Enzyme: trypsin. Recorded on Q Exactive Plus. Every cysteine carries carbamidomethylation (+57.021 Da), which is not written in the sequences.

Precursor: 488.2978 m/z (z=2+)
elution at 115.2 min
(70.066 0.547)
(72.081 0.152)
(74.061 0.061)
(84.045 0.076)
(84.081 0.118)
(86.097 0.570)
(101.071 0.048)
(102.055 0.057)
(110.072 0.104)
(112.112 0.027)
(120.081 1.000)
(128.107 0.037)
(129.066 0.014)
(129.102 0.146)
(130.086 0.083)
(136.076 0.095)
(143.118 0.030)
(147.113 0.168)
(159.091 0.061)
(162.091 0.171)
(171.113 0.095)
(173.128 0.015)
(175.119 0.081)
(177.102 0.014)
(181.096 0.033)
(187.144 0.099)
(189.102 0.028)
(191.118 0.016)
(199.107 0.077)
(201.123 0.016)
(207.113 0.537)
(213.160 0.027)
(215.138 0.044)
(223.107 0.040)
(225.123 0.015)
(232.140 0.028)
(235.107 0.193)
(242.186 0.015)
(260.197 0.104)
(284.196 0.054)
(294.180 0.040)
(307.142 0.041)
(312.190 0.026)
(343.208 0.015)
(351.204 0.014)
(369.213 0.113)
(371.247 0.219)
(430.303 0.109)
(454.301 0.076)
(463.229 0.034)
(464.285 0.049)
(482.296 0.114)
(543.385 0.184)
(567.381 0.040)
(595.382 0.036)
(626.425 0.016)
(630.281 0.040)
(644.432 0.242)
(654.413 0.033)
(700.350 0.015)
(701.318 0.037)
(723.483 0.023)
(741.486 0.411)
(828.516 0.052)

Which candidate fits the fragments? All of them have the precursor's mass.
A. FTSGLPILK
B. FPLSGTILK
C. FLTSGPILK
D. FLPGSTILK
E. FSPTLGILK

E, FSPTLGILK.

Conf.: 0.99
Fragment ions:
120.081 immonium F
86.097 immonium L/I
70.066 immonium P
207.113 a2
741.486 y7
644.432 y6
371.247 y7 2+
235.107 b2
543.385 y5
147.113 y1
129.102 y1-H2O
84.081 immonium K-NH3
482.296 int(PTLGI)
369.213 int(PTLG)
430.303 y4
260.197 y2
187.144 int(TL-CO)
171.113 int(LG)
130.086 y1-NH3
199.107 int(PT)
74.061 immonium T
284.196 int(LGI)
828.516 y8
215.138 int(TL)
294.180 int(PTL-H2O)
595.382 int(PTLGIL)
181.096 int(PT-H2O)
143.118 int(LG-CO)
312.190 int(PTL)
626.425 y6-H2O
242.186 y2-H2O